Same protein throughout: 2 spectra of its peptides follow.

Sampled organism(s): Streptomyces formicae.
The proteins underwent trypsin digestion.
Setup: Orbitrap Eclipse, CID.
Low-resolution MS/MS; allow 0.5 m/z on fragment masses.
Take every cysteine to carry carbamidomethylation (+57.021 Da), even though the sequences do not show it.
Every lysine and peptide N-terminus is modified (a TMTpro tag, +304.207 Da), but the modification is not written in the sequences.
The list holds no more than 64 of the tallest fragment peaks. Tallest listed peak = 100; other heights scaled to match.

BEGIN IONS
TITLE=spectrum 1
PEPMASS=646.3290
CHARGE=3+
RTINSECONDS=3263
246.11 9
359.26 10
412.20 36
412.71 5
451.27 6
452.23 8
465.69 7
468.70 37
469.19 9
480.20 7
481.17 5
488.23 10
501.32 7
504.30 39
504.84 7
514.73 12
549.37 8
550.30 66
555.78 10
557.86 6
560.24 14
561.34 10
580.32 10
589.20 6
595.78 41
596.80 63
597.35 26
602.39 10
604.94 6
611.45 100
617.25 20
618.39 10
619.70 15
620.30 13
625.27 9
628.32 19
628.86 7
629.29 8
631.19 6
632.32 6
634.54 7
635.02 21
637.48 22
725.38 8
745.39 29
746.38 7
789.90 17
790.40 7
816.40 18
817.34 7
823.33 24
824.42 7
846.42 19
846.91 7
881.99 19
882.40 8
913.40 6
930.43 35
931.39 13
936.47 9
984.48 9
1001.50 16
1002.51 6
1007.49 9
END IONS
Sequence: M[Oxidation]QQDLANAQEELAR
Match probability: 99%
Also possible: none found
Interpreted peaks:
246.11  y2
359.26  y3
412.20  b4^2+
452.23  b1
465.69  y8^2+
468.70  b5^2+
488.23  y4
501.32  y9^2+
504.30  b6^2+
557.86  y10^2+
580.32  b2
596.80  b8^2+
617.25  y5
618.39  y5 13C
725.38  b10^2+
745.39  y6
746.38  y6 13C
789.90  b11^2+
816.40  y7
817.34  y7 13C
823.33  b4
824.42  b4 13C
846.42  b12^2+
881.99  b13^2+
913.40  y8-NH3
930.43  y8
931.39  y8 13C
936.47  b5
984.48  y9-NH3
1001.50  y9
1002.51  y9 13C
1007.49  b6

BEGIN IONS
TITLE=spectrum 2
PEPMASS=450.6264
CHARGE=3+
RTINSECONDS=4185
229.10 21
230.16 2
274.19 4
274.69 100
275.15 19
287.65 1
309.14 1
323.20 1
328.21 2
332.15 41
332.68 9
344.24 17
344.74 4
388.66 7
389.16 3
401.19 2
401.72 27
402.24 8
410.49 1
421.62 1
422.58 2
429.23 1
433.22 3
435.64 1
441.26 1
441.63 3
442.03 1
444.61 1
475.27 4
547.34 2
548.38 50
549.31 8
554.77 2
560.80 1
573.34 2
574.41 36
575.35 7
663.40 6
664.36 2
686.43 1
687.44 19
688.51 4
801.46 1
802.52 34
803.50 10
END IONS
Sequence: GLVIDPK
Match probability: 99%
Also possible: none found
Interpreted peaks:
274.69  y2^2+
332.15  y3^2+
344.24  b4^2+
388.66  y4^2+
401.72  b5^2+
433.22  y1-H2O
475.27  b2
548.38  y2
549.31  y2 13C
574.41  b3
575.35  b3 13C
663.40  y3
664.36  y3 13C
687.44  b4
688.51  b4 13C
802.52  b5
803.50  b5 13C

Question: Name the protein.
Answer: Nucleoid-associated protein KY5_4283 (KY5_4283, A0A291QC68).

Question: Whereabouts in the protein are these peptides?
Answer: MQQDLANAQEELAR (20-33), GLVIDPK (57-63).

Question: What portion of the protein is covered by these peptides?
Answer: Coverage: 21 of 113 residues, 19%.